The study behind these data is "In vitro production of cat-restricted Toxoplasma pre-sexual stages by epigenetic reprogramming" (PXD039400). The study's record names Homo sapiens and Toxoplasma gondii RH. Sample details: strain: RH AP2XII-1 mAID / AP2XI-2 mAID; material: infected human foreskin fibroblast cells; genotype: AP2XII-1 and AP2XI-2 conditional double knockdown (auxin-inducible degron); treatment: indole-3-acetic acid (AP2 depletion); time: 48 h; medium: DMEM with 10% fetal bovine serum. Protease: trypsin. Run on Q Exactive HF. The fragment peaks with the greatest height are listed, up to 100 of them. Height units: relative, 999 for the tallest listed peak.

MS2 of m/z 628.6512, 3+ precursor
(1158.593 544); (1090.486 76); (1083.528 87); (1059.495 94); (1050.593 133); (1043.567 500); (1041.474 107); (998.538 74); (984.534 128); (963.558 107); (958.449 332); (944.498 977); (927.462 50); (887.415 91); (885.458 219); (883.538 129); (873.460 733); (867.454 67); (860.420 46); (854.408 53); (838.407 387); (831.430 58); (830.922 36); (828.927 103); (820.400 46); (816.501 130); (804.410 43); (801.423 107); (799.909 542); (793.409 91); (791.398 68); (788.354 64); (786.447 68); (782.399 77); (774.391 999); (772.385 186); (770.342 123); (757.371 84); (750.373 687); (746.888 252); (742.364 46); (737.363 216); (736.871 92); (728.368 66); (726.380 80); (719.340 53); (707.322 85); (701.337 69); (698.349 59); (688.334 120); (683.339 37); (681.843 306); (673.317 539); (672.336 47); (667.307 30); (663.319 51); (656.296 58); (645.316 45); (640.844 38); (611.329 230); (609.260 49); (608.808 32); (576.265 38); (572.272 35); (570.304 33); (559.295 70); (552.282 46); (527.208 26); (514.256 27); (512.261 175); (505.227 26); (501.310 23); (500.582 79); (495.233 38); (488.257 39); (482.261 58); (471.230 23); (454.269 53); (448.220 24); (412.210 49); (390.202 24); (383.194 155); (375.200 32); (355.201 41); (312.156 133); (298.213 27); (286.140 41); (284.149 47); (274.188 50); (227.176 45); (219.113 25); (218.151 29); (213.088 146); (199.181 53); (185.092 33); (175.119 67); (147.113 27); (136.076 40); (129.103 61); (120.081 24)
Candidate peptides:
1. DGLVHFREEIEAANQR (prob. 99%)
Modified residues: none; Elemental formula: C80H126N26O27; Calculated monoisotopic mass: 1882.9286 Da; Share of listed intensity explained: 17%; Backbone bonds with an ion: 9 of 15; From protein: glutamate-5-semialdehyde dehydrogenase (BN1205_017830, B9PHW6); Protein positions: 78-93; Organism: Toxoplasma gondii; Measured neutral mass: 1882.932 Da
Annotation: 175.119 [y_1], 488.257 [y_4], 559.295 [y_5], 688.334 [y_6], 801.423 [y_7], 681.843 [y_11^2], 750.373 [y_12^2], 799.909 [y_13^2], 286.140 [b_3], 1083.528 [b_9], 791.398 [b_14^2], 471.230 [y_4-NH3], 120.081 [imm. F]